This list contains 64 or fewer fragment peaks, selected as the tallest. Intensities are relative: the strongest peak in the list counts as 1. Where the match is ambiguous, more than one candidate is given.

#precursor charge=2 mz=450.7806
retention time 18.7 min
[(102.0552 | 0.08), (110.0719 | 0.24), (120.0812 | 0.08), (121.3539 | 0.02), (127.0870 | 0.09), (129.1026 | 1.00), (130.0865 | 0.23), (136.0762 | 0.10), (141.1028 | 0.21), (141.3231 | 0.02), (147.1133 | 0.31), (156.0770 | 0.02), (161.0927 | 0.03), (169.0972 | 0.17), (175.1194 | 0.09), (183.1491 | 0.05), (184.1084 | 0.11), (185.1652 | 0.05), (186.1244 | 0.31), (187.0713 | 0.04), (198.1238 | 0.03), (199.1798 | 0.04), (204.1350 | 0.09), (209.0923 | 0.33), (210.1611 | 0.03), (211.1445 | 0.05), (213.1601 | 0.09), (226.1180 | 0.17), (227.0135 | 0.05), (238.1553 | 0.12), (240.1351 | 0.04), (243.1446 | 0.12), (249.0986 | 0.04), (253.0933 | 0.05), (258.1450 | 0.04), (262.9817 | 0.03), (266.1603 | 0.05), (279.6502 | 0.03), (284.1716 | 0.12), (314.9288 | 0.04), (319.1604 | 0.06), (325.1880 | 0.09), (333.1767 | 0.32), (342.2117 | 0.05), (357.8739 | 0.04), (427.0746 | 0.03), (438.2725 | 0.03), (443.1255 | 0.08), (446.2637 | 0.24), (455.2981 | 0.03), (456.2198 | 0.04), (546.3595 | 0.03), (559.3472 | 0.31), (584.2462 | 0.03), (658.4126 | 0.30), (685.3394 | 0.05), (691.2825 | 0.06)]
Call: NKVIIGEK (99%)
Chemical formula: C40H73N11O12; Calculated monoisotopic mass: 899.5440 Da; Backbone bonds with an ion: 5 of 7; Order taken from the database: N1-K2, G6-E7
Peak identities:
[(102.0552 | 0.08) = E immonium, (110.0719 | 0.24) = n/a, (120.0812 | 0.08) = n/a, (121.3539 | 0.02) = n/a, (127.0870 | 0.09) = n/a, (129.1026 | 1.00) = y1-H2O, (130.0865 | 0.23) = y1-NH3, (136.0762 | 0.10) = n/a, (141.1028 | 0.21) = n/a, (141.3231 | 0.02) = n/a, (147.1133 | 0.31) = y1, (156.0770 | 0.02) = n/a, (161.0927 | 0.03) = n/a, (169.0972 | 0.17) = n/a, (175.1194 | 0.09) = n/a, (183.1491 | 0.05) = n/a, (184.1084 | 0.11) = n/a, (185.1652 | 0.05) = n/a, (186.1244 | 0.31) = n/a, (187.0713 | 0.04) = n/a, (198.1238 | 0.03) = n/a, (199.1798 | 0.04) = n/a, (204.1350 | 0.09) = n/a, (209.0923 | 0.33) = n/a, (210.1611 | 0.03) = n/a, (211.1445 | 0.05) = n/a, (213.1601 | 0.09) = n/a, (226.1180 | 0.17) = b2-NH3, (227.0135 | 0.05) = n/a, (238.1553 | 0.12) = n/a, (240.1351 | 0.04) = n/a, (243.1446 | 0.12) = b2, (249.0986 | 0.04) = n/a, (253.0933 | 0.05) = n/a, (258.1450 | 0.04) = y2-H2O, (262.9817 | 0.03) = n/a, (266.1603 | 0.05) = n/a, (279.6502 | 0.03) = n/a, (284.1716 | 0.12) = n/a, (314.9288 | 0.04) = n/a, (319.1604 | 0.06) = n/a, (325.1880 | 0.09) = b3-NH3, (333.1767 | 0.32) = y3, (342.2117 | 0.05) = b3, (357.8739 | 0.04) = n/a, (427.0746 | 0.03) = n/a, (438.2725 | 0.03) = b4-NH3, (443.1255 | 0.08) = n/a, (446.2637 | 0.24) = y4, (455.2981 | 0.03) = b4, (456.2198 | 0.04) = n/a, (546.3595 | 0.03) = n/a, (559.3472 | 0.31) = y5, (584.2462 | 0.03) = n/a, (658.4126 | 0.30) = y6, (685.3394 | 0.05) = n/a, (691.2825 | 0.06) = n/a]

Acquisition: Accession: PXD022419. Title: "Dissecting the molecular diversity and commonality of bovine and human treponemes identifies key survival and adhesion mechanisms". Recorded for this sample: material: cell pellet. enzyme=trypsin. Spectrometer: Q Exactive.